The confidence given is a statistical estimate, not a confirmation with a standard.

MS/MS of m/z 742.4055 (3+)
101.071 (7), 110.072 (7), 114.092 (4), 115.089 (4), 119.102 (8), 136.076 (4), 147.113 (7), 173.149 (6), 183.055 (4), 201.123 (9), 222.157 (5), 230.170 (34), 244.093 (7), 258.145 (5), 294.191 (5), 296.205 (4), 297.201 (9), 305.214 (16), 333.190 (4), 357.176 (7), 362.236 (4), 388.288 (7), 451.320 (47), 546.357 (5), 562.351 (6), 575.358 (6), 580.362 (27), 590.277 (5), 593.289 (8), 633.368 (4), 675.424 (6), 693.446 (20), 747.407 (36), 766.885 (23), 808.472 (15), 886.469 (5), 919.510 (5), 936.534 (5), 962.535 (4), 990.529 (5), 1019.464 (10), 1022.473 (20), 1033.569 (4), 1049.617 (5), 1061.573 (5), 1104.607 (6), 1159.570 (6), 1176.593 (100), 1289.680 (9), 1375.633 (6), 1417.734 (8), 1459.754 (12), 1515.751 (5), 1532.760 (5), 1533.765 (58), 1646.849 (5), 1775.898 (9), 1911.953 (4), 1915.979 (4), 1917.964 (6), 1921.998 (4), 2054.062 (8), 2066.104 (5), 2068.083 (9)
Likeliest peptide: (tmtpro)-GGRGDVGSADIQDLEK(tmtpro) (very strong, 99%)
Mods: a TMTpro tag on the N-terminus and a TMTpro tag on K16; Elemental formula: C81[13C]14H159N23[15N]4O33; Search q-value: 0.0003; Protein's organism: Homo sapiens; Neutral mass: 2224.195 Da
Ion assignments:
b10	1176.593
y1	451.320
b5	747.407
y2	580.362
b13++	766.885
y3	693.446
intact tag	305.214
y4	808.472
b11	1289.680
b12	1417.734
imm(Q)	101.071
internal QD	244.093
internal DIQ	357.176
b10-NH3	1159.570
y2-H2O	562.351
b3	575.358
b7-NH3	886.469
b9	1061.573
y5	936.534
b8	990.529
b13	1532.760
y6	1049.617
y5-NH3	919.510
b1	362.236
a9	1033.569
a8	962.535

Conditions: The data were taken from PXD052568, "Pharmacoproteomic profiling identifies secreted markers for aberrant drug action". The biological source of the sample is Homo sapiens. enzyme=trypsin.